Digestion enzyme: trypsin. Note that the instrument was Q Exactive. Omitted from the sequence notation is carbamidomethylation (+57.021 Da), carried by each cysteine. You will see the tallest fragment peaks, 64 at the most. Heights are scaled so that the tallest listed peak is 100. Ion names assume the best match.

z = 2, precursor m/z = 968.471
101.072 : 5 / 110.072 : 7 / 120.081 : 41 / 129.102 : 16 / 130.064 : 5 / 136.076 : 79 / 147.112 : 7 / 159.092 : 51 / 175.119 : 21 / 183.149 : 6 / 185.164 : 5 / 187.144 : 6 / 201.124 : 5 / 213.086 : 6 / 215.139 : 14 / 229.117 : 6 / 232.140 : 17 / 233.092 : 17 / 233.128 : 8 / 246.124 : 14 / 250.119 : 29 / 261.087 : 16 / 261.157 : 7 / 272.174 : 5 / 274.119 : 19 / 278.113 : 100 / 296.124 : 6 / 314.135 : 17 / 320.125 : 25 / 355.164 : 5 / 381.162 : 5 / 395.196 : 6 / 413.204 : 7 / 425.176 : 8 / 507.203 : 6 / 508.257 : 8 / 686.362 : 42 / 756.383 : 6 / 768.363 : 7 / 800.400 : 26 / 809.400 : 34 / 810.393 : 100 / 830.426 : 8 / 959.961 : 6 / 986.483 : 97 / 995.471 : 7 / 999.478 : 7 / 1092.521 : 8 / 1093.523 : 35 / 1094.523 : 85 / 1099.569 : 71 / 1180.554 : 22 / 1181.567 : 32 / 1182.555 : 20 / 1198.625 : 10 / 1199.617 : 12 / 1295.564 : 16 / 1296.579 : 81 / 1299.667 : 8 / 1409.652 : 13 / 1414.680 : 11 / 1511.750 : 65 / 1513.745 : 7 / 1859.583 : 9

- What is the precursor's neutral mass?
  With 1.00728 as the proton mass, (m/z − 1.00728) × 2 = 1934.927 Da.

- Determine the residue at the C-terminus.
  Arginine, R.

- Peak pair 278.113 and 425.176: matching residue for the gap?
  Gap: 147.063 | Match: phenylalanine (F) | Residue mass: 147.068

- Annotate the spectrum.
  175.119 → y1 +R
686.362 → y5
800.400 → y6 +N
986.483 → y7 +W
1099.569 → y8 +I
1198.625 → y9 +V
1299.667 → y10 +T
1511.750 → y12 +PD
756.383 → y12++
278.113 → b2 +YN
425.176 → b3 +F
261.087 → b2-NH3
250.119 → a2
959.961 → p-NH3++
201.124 → internal TV
213.086 → internal PD
229.117 → internal ID
296.124 → internal PDT-H2O
314.135 → internal PDT
413.204 → internal PDTV
120.081 → immonium F
136.076 → immonium Y
159.092 → immonium W

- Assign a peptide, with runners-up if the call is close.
  YNFPDTVIWNPWIDR (prob. 99%)

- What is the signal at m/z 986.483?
  Identity of m/z 986.483: y7 - the last 7 residues (WNPWIDR), charge 1+.

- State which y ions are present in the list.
  y1, y5, y6, y7, y8, y9, y10 and y12.

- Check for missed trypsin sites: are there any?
  No site was missed.